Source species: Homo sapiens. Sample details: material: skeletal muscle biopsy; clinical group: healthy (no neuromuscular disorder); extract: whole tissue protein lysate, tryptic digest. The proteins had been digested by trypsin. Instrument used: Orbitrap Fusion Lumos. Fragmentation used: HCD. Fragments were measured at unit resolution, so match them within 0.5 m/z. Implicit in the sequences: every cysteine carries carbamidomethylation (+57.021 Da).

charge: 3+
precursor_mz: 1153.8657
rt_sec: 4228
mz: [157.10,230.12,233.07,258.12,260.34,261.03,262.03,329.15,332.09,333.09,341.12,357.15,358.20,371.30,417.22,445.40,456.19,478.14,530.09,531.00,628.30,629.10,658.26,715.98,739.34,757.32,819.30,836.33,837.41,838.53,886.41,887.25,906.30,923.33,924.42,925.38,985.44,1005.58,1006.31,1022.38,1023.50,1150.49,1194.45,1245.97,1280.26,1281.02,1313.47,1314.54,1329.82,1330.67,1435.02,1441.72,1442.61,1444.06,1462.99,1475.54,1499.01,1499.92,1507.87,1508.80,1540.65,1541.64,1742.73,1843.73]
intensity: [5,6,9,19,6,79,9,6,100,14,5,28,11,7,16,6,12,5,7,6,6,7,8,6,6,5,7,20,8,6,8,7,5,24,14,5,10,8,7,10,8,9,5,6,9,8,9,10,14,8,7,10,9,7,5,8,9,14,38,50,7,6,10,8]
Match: MEAIPCVVGDEEVWTSDVQYQVSPFNHGHK selected as M+1, probability 0.90
Calculated mass: 3457.5707 Da; Matched intensity: 57%; Backbone bonds with an ion: 18 of 29; Protein's organism: Homo sapiens; Order taken from the database: M1-E2, P5-V7, G9-D10, E11-W14, S16-D17, F25-N26, G28-K30
Assigned peaks: a2 (233.07), b2 (261.03), b3 (332.09), y3 (341.12), a4 (417.22), y4 (478.14), y6 (739.34), y7-NH3 (819.30), y7 (836.33), y7+i (837.41), y8-NH3 (906.30), y8 (923.33), y8+i (924.42), y17-H2O^2 (1006.31), y9 (1022.38), y10 (1150.49), y20^2 (1194.45), y22^2 (1280.26), y11 (1313.47), y23^2 (1329.82), y12 (1441.72), y12+i (1442.61), y26-NH3^2 or y26-H2O^2 (1499.01), y26^2 (1507.87), y13 (1540.65), y13+i (1541.64), y15 (1742.73), y16 (1843.73)